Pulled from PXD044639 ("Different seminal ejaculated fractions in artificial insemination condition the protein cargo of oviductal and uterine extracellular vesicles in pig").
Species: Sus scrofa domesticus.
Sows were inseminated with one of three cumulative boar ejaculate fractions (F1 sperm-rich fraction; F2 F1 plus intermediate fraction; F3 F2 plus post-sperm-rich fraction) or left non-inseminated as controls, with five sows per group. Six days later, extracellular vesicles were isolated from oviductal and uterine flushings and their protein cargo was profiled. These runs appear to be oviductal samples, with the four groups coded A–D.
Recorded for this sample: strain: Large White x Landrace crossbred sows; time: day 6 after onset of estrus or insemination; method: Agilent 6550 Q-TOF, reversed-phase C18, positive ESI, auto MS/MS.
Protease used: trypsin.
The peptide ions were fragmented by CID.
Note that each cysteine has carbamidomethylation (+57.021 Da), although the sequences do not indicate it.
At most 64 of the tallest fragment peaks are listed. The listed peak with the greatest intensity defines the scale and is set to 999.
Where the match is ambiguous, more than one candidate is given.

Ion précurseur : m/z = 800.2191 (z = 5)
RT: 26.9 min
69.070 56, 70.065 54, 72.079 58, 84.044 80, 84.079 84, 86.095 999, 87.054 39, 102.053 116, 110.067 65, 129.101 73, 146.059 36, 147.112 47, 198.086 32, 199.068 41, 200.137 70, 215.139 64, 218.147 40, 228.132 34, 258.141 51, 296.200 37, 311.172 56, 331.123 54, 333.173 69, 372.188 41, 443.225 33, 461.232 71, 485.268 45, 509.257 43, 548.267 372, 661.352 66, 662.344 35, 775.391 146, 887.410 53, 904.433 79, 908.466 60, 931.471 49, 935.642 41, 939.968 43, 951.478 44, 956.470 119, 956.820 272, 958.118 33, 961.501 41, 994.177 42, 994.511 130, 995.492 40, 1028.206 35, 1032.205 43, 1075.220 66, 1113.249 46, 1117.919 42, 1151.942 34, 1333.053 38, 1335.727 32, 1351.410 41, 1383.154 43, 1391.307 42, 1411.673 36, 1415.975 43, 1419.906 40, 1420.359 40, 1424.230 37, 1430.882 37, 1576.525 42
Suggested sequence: SGLNLYDHLSAMLTNVLDKRPENAVDIIENISQDAK
Estimated confidence: high, 90%
Modified residues: none; Chemical formula: C172H282N48O59S; Theoretical neutral mass: 3996.0262 Da; Intensity explained: 66%; Cleavages seen: 13 of 35; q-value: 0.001; Stretches of unproven order: S1-L3, Y6-D26
Assignments: 70.065 (immonium P), 72.079 (immonium V), 84.044 (immonium E-H2O), 84.079 (immonium K-NH3), 86.095 (immonium L/I), 87.054 (immonium N), 102.053 (immonium E), 129.101 (y(1)-H2O), 147.112 (y(1)), 200.137 (y(2)-H2O), 215.139 (int(LT)), 218.147 (y(2)), 228.132 (int(LN)), 258.141 (b(3)), 331.123 (int(SQD)), 333.173 (y(3)), 372.188 (b(4)), 443.225 (y(4)-H2O), 461.232 (y(4)), 485.268 (b(5)), 509.257 (y(9)^2), 548.267 (y(5)), 661.352 (y(6)), 775.391 (y(7)), 887.410 (y(8)-NH3), 904.433 (y(8)), 956.470 (b(26)^3), 994.177 (b(27)^3), 994.511 (b(27)^3 iso1), 995.492 (b(9)-H2O)